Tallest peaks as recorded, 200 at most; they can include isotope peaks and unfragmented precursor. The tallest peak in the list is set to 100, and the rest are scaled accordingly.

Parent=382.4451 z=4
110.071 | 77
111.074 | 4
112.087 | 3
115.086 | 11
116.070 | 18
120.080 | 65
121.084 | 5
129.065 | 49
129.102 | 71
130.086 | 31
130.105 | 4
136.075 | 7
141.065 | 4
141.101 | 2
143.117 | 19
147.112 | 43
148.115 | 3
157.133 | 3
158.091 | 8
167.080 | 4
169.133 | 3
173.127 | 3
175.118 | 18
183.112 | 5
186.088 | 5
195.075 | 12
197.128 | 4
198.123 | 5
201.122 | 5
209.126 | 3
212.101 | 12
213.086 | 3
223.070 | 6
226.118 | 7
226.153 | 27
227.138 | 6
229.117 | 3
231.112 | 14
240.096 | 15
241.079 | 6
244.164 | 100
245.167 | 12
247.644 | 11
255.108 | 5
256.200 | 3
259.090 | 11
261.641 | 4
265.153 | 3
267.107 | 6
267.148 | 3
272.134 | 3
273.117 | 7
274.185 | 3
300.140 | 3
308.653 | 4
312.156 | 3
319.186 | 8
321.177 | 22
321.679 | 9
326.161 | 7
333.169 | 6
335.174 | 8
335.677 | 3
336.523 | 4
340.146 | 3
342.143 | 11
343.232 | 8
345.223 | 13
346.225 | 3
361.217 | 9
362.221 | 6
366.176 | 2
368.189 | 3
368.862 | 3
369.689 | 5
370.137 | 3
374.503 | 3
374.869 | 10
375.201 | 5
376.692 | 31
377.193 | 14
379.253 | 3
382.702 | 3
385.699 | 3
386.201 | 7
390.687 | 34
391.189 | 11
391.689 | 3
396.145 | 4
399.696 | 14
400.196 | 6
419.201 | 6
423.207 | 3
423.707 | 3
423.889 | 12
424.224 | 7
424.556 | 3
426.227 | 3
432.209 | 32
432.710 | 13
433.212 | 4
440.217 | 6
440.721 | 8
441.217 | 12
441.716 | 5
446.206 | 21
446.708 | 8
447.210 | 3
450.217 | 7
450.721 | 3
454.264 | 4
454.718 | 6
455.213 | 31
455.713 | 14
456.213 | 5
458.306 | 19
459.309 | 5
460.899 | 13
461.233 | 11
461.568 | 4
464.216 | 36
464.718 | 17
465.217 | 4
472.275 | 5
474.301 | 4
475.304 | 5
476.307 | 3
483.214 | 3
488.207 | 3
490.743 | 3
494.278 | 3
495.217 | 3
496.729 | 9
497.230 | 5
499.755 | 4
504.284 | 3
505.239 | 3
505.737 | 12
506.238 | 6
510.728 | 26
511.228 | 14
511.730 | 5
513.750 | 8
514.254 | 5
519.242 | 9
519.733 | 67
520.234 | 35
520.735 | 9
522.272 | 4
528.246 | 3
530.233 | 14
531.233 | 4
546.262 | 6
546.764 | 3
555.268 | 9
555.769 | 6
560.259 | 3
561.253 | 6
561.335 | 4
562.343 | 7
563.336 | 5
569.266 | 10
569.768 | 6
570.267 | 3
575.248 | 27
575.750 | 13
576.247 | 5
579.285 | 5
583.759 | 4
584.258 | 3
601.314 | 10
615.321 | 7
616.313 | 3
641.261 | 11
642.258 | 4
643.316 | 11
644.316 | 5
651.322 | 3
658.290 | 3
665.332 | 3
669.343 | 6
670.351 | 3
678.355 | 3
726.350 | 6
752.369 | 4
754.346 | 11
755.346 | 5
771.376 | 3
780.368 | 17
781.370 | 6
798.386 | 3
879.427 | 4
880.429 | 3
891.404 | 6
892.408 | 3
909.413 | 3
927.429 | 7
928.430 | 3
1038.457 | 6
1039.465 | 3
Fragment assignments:
110.07: imm(H)
111.07: imm(H) isotope
112.09: imm(R-NH3)
120.08: imm(F)
121.08: imm(F) isotope
129.10: y1-H2O
130.09: y1-NH3
130.11: y1-H2O isotope
147.11: y1
148.12: y1 isotope
226.15: y2-H2O
227.14: y2-NH3
240.10: b2-H2O
241.08: b2-NH3
244.16: y2
245.17: y2 isotope
336.52: y8+++
343.23: y3
369.69: y6++
374.87: y9+++
375.20: y9+++ isotope
419.20: internal-FDR
423.89: y10+++
424.22: y10+++ isotope
424.56: y10+++ 2nd isotope
426.23: y7++
454.26: y4-H2O
454.72: b7-H2O++
455.21: b7-NH3++
455.71: b7-NH3++ isotope
456.21: b7-NH3++ 2nd isotope
472.28: y4
495.22: internal-HEEV
504.28: y8++
519.24: b8-H2O++
519.73: b8-NH3++
520.23: b8-NH3++ isotope
520.74: b8-NH3++ 2nd isotope
522.27: internal-DRLH
528.25: b8++
583.76: b9-H2O++
584.26: b9-H2O++ isotope
601.31: y5
658.29: b5-H2O
771.38: b6-H2O
909.41: b7-NH3
1038.46: b8-NH3
1039.47: b8-NH3 isotope
Suggested sequence: EQFDRLHEEVPK
Estimated confidence: 99%
Molecular formula: C67H103N19O22; Calculated mass: 1525.7525 Da; Precursor error: -0.8 ppm; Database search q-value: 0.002; Stretches of unproven order: E1-Q2

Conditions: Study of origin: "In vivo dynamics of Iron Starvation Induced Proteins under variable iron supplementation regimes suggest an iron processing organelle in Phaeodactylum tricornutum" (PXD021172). The sample under study is from Phaeodactylum tricornutum. Sample conditions: material: cells. Protease for the digest: trypsin. MS used: Q Exactive Plus.